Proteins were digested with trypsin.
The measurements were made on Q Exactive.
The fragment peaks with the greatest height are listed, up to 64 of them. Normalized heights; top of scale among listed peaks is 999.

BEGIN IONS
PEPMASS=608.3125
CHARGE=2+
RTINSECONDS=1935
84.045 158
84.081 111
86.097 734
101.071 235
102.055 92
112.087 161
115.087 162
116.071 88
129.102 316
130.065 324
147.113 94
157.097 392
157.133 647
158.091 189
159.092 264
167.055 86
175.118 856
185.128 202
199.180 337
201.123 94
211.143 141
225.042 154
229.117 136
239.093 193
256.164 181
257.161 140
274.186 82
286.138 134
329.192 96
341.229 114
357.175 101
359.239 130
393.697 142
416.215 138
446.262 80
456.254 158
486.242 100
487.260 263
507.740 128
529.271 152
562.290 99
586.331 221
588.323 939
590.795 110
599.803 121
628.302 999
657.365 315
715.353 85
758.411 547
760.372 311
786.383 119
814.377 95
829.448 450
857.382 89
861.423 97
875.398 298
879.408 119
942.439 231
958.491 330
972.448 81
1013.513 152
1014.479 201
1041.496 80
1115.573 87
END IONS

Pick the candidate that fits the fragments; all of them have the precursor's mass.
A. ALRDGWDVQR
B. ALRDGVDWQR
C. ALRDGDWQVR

ALRDGDWQVR, option C. Looking at matched b and y ions, we get 8 for A, 7 for B and 11 for C.

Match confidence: 99%
Annotation: 84.045 = immonium Q-NH3; 86.097 = immonium L/I; 101.071 = immonium Q; 112.087 = immonium R-NH3; 157.133 = a2; 158.091 = y1-NH3; 159.092 = immonium W; 175.118 = y1; 185.128 = b2; 257.161 = y2-NH3; 274.186 = y2; 341.229 = b3; 456.254 = b4; 507.740 = y8-NH3++; 588.323 = y4; 599.803 = p-NH3++; 628.302 = b6; 760.372 = y6; 786.383 = a7; 814.377 = b7; 857.382 = y7-H2O; 875.398 = y7; 942.439 = b8; 1014.479 = y8-NH3
Probably mixed in: VGVEATAVASGPR (2+), giving 157.097 = b2; 256.164 = b3; 329.192 = y3; 487.260 = y5; 586.331 = y6; 657.365 = y7; 758.411 = y8; 829.448 = y9; 958.491 = y10